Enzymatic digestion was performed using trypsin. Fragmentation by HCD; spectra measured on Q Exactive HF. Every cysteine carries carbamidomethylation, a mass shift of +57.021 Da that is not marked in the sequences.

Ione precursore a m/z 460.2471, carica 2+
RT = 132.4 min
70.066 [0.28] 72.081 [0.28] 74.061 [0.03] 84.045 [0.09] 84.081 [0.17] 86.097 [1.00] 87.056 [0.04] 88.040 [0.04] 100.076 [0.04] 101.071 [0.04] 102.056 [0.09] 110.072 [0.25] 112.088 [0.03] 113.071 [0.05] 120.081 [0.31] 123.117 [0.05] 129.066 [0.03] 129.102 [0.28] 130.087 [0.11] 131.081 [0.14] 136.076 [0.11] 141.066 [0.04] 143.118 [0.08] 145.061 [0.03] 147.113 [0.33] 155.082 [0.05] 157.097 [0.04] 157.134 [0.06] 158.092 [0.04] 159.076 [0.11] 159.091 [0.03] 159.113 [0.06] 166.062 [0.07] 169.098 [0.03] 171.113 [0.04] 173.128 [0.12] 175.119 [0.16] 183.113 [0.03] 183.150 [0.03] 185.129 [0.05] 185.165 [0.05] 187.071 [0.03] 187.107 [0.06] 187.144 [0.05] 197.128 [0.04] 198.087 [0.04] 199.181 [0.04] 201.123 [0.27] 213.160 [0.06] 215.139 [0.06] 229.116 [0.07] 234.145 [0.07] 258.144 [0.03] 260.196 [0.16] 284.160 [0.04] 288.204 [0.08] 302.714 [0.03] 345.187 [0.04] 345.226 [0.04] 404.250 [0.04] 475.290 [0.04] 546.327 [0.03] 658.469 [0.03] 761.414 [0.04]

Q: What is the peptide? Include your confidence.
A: ASGGTAAAVSK (0.99)

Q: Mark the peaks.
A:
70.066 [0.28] [?] 72.081 [0.28] [immonium V] 74.061 [0.03] [immonium T] 84.045 [0.09] [?] 84.081 [0.17] [immonium K-NH3] 86.097 [1.00] [?] 87.056 [0.04] [?] 88.040 [0.04] [?] 100.076 [0.04] [?] 101.071 [0.04] [?] 102.056 [0.09] [?] 110.072 [0.25] [?] 112.088 [0.03] [?] 113.071 [0.05] [?] 120.081 [0.31] [?] 123.117 [0.05] [?] 129.066 [0.03] [?] 129.102 [0.28] [y1-H2O+] 130.087 [0.11] [y1-NH3+] 131.081 [0.14] [a2+] 136.076 [0.11] [?] 141.066 [0.04] [b2-H2O+] 143.118 [0.08] [?] 145.061 [0.03] [?] 147.113 [0.33] [y1+] 155.082 [0.05] [?] 157.097 [0.04] [?] 157.134 [0.06] [?] 158.092 [0.04] [?] 159.076 [0.11] [b2+] 159.091 [0.03] [?] 159.113 [0.06] [?] 166.062 [0.07] [?] 169.098 [0.03] [?] 171.113 [0.04] [?] 173.128 [0.12] [?] 175.119 [0.16] [?] 183.113 [0.03] [?] 183.150 [0.03] [?] 185.129 [0.05] [?] 185.165 [0.05] [?] 187.071 [0.03] [?] 187.107 [0.06] [?] 187.144 [0.05] [?] 197.128 [0.04] [?] 198.087 [0.04] [b3-H2O+] 199.181 [0.04] [?] 201.123 [0.27] [?] 213.160 [0.06] [?] 215.139 [0.06] [?] 229.116 [0.07] [?] 234.145 [0.07] [y2+] 258.144 [0.03] [int(AVS)] 260.196 [0.16] [?] 284.160 [0.04] [?] 288.204 [0.08] [?] 302.714 [0.03] [?] 345.187 [0.04] [?] 345.226 [0.04] [?] 404.250 [0.04] [y4+] 475.290 [0.04] [y5+] 546.327 [0.03] [y6+] 658.469 [0.03] [?] 761.414 [0.04] [y9+]